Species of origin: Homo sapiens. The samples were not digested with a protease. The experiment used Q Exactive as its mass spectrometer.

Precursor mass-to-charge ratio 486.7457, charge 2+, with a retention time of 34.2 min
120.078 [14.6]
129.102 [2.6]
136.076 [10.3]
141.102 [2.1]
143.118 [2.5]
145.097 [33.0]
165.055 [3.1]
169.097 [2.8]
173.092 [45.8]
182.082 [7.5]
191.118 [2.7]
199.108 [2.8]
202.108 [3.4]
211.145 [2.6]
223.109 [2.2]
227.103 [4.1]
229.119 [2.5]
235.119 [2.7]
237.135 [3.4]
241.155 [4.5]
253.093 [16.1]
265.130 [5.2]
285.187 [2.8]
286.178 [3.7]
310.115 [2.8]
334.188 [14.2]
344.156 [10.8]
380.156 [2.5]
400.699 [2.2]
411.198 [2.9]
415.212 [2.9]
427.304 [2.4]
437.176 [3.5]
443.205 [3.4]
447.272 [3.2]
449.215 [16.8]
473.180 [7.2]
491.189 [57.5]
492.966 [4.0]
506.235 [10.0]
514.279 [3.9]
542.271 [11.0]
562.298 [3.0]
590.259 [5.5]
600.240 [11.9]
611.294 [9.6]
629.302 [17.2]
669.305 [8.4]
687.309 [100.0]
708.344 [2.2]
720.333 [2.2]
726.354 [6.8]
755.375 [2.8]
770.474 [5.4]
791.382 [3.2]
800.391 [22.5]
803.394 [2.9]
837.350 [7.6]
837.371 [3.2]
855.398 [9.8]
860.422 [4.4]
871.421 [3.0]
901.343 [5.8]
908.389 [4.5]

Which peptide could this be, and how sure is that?
TAIPVHDGY
Confidence: near certain, 99%

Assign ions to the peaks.
182.082: y1+ +Y
491.189: y4+ +HDG
590.259: y5+ +V
687.309: y6+ +P
344.156: y6++
800.391: y7+ +I
400.699: y7++
871.421: y8+ +A
173.092: b2+ +TA
286.178: b3+ +I
473.180: y4-H2O+
669.305: y6-H2O+
145.097: a2+
211.145: internal IP
237.135: internal VH
253.093: internal HD
310.115: internal HDG
334.188: internal PVH
447.272: internal IPVH
449.215: internal PVHD
506.235: internal PVHDG
136.076: immonium Y